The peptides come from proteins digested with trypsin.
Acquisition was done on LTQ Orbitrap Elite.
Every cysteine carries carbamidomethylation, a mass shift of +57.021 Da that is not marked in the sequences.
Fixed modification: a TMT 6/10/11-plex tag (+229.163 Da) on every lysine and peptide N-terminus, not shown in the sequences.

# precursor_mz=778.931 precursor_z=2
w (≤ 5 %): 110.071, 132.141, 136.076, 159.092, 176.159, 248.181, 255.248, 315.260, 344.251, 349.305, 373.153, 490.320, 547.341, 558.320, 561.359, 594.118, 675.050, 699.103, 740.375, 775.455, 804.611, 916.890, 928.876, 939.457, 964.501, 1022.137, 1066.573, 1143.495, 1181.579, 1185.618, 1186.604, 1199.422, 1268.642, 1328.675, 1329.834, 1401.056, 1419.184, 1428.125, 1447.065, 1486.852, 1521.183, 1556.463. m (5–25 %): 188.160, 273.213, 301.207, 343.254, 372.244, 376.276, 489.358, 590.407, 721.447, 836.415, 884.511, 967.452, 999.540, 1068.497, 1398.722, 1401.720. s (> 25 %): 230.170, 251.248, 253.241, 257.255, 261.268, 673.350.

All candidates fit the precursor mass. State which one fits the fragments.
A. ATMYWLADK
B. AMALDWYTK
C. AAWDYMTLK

Best fit: C
How many b and y ions match? 4 for A, 3 for B and 15 for C.

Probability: 99%
Peak labels: tag ion 230.170, b4 673.350, b1 301.207, b5 836.415, y1 376.276, b6 967.452, b2 372.244, y3 590.407, y5 884.511, a1 273.213, y6 999.540, b7 1068.497, y2 489.358, y4 721.447, Imm-Y 136.076, y7 1185.618, Imm-W 159.092, b8 1181.579, a2 344.251, internal AWD 373.153, b3 558.320, a6 939.457